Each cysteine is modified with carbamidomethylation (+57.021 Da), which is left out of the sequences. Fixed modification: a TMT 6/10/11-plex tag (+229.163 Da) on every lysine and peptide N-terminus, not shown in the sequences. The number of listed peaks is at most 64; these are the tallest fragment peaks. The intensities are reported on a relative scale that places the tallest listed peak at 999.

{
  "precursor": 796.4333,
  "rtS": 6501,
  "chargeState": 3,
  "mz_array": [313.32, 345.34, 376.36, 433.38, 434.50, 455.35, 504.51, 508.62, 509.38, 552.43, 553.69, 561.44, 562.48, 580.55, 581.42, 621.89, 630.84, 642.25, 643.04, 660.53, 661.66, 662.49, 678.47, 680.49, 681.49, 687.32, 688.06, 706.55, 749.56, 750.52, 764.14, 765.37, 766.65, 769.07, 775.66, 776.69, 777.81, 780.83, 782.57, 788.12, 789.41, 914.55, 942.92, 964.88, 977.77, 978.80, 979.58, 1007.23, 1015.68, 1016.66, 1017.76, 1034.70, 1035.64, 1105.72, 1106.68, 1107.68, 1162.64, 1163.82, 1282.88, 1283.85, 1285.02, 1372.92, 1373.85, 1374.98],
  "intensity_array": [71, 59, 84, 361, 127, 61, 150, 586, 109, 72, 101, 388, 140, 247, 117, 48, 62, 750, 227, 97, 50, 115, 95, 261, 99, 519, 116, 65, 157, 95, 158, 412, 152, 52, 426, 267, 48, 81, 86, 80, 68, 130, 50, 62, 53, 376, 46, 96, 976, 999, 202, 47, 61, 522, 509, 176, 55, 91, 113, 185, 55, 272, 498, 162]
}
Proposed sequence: N(deam)SFTIPSQPGIPEEVGAGK
Probability correct: 95%
PTMs: deamidation on N1; Precursor mass error: -0.2 ppm; Bond coverage: 12 of 18; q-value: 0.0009; Protein: Titin (Ttn, A2ASS6); Residues: 31024-31042; Species: Mus musculus; Observed mass: 2386.278 Da; Order not shown by the fragments: F3-T4, I5-P6, P9-I11, P12-E14
Annotation: b1 = 345.34, y1 = 376.36, y2 = 433.38, y2 13C = 434.50, y3 = 504.51, y8 2+ = 508.62, y4 = 561.44, y4 13C = 562.48, y11 2+ = 642.25, y5 = 660.53, y5 13C = 661.66, b4-H2O = 662.49, b4 = 680.49, b4 13C = 681.49, b11 2+ = 687.32, y13 2+ = 749.56, b7 = 977.77, y17 2+ = 978.80, y8 = 1015.68, b8 = 1105.72, y11 = 1282.88, b11 = 1372.92

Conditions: The analysed material came from Mus musculus. Digestion protease: trypsin. Recorded with CID fragmentation (instrument: Orbitrap Fusion). Expect fragment mass errors of up to 0.5 m/z.